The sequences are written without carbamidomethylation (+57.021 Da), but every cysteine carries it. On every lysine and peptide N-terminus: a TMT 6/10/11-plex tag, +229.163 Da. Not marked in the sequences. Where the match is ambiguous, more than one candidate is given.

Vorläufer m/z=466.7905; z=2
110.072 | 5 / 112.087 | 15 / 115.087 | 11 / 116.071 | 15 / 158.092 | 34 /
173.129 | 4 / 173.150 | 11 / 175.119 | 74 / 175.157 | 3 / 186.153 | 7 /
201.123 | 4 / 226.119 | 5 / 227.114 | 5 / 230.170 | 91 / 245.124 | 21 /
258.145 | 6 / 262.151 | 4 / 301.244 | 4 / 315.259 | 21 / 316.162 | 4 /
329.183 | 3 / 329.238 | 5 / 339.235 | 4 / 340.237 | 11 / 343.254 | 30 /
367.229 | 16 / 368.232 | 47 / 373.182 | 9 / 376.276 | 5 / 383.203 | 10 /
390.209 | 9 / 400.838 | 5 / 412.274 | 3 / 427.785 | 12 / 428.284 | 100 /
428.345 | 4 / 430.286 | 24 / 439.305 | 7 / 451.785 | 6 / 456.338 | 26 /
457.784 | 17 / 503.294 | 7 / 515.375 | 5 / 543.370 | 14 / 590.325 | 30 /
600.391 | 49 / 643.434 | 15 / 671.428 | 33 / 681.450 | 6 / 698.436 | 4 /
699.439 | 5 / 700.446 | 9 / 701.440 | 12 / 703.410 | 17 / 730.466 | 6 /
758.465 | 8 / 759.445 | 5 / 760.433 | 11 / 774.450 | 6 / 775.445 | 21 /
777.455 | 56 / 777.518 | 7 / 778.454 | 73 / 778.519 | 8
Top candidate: LSLGASR (98%)
Modifications: only the fixed ones
Chemical formula: C37[13C]4H74N11[15N]O12
Bonds covered: 6 of 6
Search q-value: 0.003
Observed mass: 931.566 Da
Ion assignments:
110.072 | 5 [?] / 112.087 | 15 [R-NH3 immonium] / 115.087 | 11 [?] / 116.071 | 15 [?] / 158.092 | 34 [y1-NH3] /
173.129 | 4 [?] / 173.150 | 11 [?] / 175.119 | 74 [y1] / 175.157 | 3 [?] / 186.153 | 7 [?] /
201.123 | 4 [?] / 226.119 | 5 [?] / 227.114 | 5 [?] / 230.170 | 91 [whole tag] / 245.124 | 21 [y2-NH3] /
258.145 | 6 [int SLG] / 262.151 | 4 [y2] / 301.244 | 4 [?] / 315.259 | 21 [a1] / 316.162 | 4 [y3-NH3] /
329.183 | 3 [int SLGA] / 329.238 | 5 [?] / 339.235 | 4 [?] / 340.237 | 11 [?] / 343.254 | 30 [b1] /
367.229 | 16 [?] / 368.232 | 47 [?] / 373.182 | 9 [y4-NH3] / 376.276 | 5 [?] / 383.203 | 10 [?] /
390.209 | 9 [y4] / 400.838 | 5 [?] / 412.274 | 3 [b2-H2O] / 427.785 | 12 [?] / 428.284 | 100 [?] /
428.345 | 4 [?] / 430.286 | 24 [b2] / 439.305 | 7 [?] / 451.785 | 6 [?] / 456.338 | 26 [?] /
457.784 | 17 [prec-H2O^2] / 503.294 | 7 [y5] / 515.375 | 5 [a3] / 543.370 | 14 [b3] / 590.325 | 30 [y6] /
600.391 | 49 [b4] / 643.434 | 15 [a5] / 671.428 | 33 [b5] / 681.450 | 6 [?] / 698.436 | 4 [?] /
699.439 | 5 [?] / 700.446 | 9 [?] / 701.440 | 12 [?] / 703.410 | 17 [?] / 730.466 | 6 [a6] /
758.465 | 8 [b6] / 759.445 | 5 [?] / 760.433 | 11 [?] / 774.450 | 6 [?] / 775.445 | 21 [?] /
777.455 | 56 [?] / 777.518 | 7 [?] / 778.454 | 73 [?] / 778.519 | 8 [?]

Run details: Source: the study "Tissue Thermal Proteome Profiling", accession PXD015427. Derived from Rattus norvegicus. Digest: trypsin. Spectra were recorded on Q Exactive using HCD fragmentation.